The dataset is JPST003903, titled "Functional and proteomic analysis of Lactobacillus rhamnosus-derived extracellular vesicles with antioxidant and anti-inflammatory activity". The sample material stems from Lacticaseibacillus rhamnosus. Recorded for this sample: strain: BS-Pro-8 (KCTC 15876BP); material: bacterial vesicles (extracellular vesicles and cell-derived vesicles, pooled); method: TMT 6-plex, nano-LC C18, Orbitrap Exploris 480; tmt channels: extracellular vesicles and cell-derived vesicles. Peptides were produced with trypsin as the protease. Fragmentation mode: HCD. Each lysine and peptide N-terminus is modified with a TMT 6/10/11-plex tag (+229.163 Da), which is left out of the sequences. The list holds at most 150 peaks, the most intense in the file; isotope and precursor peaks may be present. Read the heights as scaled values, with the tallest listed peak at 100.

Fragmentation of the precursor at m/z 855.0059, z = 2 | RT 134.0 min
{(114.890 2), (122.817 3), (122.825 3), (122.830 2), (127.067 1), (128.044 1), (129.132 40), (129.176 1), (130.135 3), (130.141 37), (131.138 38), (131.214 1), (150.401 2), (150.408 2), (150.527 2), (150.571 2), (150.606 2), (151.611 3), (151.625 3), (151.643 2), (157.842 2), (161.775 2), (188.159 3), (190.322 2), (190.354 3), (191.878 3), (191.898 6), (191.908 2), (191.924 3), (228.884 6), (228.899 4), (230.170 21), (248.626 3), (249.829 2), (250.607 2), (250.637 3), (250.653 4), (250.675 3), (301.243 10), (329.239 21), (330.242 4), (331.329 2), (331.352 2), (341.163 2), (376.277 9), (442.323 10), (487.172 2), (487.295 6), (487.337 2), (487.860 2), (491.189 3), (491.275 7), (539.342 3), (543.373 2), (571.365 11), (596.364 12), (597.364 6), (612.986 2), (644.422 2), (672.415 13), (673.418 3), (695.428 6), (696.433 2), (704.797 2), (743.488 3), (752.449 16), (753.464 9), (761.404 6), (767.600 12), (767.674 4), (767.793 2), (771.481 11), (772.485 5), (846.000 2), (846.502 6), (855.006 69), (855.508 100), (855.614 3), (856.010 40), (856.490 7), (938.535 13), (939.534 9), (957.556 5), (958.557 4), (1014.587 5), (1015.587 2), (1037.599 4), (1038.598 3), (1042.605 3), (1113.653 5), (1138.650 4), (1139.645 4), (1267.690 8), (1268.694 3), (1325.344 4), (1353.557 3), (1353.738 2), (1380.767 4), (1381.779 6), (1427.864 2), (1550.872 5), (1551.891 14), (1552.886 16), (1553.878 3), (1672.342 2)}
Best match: VIETVWGVGYK (confident)
Formula: C76[13C]8H131N15[15N]2O20
Theoretical neutral mass: 1707.9965 Da
Mass error: +0.4 ppm
Bonds covered: 10 of 10
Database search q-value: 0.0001
Protein: DNA-binding response regulator (BWR10_01225, A0A2A5L5B0)
Protein positions: 215-225
Species: Lacticaseibacillus rhamnosus
Neutral mass: 1707.997 Da
Peaks accounted for: y1 = 376.28, y2 = 539.34, y3 = 596.36, y4 = 695.43, y5 = 752.45, y6 = 938.54, y7 = 1037.60, y8 = 1138.65, y9 = 1267.69, y10 = 1380.77, b1 = 329.24, b2 = 442.32, b3 = 571.37, b4 = 672.42, b5 = 771.48, b6 = 957.56, b7 = 1014.59, b8 = 1113.65, b5-H2O = 753.46, a1 = 301.24, a3 = 543.37, a4 = 644.42, a5 = 743.49, p-H2O(2+) = 846.00, p-NH3(2+) = 846.50, p(2+) = 855.01, cleaved tag = 230.17, tag reporter = 129.13, tag reporter = 130.14, tag reporter = 130.14, tag reporter = 131.14, b1+i = 330.24, y3+i = 597.36, b4+i = 673.42, y4+i = 696.43, b5+i = 772.49, p(2+)+i = 855.51, p(2+)+2i = 856.01, y6+i = 939.53, b6+i = 958.56, b7+i = 1015.59, y7+i = 1038.60, y8+i = 1139.65, y9+i = 1268.69, y10+i = 1381.78